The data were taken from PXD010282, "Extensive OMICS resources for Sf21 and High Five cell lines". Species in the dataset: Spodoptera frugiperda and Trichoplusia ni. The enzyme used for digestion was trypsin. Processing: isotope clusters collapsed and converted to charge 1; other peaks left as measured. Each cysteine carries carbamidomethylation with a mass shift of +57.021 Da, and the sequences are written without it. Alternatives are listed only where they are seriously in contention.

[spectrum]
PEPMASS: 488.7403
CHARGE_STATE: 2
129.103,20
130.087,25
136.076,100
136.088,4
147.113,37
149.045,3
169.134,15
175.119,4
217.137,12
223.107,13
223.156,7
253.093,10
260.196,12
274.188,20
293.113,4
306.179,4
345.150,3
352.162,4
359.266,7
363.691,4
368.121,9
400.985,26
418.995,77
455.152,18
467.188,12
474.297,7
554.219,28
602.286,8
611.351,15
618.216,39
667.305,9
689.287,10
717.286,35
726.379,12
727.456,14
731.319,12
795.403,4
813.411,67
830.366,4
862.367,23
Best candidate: YSDHDVIK - firm
Precursor mass error: -0.1 ppm; Specificity: one end was not made by the enzyme
Marked peaks: y1-H2O+ 129.103 | y1-NH3+ 130.087 | imm(Y) 136.076 | y1+ 147.113 | a2+ 223.107 | internal DH 253.093 | y2+ 260.196 | y5++ 306.179 | internal HDV 352.162 | y3+ 359.266 | y6++ 363.691 | internal DHD 368.121 | internal SDHD 455.152 | internal DHDV 467.188 | y4+ 474.297 | y5+ 611.351 | b5+ 618.216 | a6+ 689.287 | b6+ 717.286 | y6+ 726.379 | y7-H2O+ 795.403 | y7+ 813.411 | b7+ 830.366